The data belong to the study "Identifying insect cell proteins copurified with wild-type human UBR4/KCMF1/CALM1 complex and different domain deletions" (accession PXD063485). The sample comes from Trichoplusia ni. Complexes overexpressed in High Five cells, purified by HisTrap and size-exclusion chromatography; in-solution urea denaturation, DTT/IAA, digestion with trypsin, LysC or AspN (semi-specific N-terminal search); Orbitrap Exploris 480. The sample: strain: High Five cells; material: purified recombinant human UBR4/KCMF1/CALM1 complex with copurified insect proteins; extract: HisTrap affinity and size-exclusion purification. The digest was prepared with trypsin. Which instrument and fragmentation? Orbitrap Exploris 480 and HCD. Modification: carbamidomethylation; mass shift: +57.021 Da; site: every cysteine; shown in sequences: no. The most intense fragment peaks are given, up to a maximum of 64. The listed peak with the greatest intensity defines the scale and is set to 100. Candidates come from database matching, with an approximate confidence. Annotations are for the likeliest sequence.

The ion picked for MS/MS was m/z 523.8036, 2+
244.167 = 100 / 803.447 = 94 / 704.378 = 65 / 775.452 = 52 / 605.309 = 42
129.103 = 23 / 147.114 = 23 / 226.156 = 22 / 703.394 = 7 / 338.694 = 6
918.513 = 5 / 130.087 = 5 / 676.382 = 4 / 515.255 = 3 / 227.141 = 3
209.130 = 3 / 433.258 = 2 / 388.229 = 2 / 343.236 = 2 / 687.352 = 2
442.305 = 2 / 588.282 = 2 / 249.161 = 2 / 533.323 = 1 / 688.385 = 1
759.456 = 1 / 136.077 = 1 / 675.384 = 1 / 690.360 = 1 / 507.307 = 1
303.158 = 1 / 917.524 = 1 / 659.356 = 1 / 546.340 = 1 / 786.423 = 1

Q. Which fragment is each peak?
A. 147.114 is y(1) | 244.167 is y(2) | 343.236 is y(3) | 442.305 is y(4) | 433.258 is b(3) | 605.309 is b(5) | 303.158 is b(5)(2+) | 704.378 is b(6) | 803.447 is b(7) | 129.103 is y(1)-H2O | 130.087 is y(1)-NH3 | 226.156 is y(2)-H2O | 227.141 is y(2)-NH3 | 588.282 is b(5)-NH3 | 687.352 is b(6)-NH3 | 786.423 is b(7)-NH3 | 249.161 is a(2) | 676.382 is a(6) | 775.452 is a(7) | 136.077 is Y immonium

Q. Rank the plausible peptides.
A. LYRGDVVPK
Confidence: 99%
Other contenders: nothing close

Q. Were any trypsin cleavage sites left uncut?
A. Number missed: 1, directly after R3.

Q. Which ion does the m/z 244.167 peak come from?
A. The annotation at m/z 244.167 is y(2), which stands for the last 2 residues (PK), charge 1+.

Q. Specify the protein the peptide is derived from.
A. Tubulin alpha chain (LOC113495328, A0A7E5VNQ4), residues 320 to 328; the same sequence is also encoded elsewhere (other genes: 4).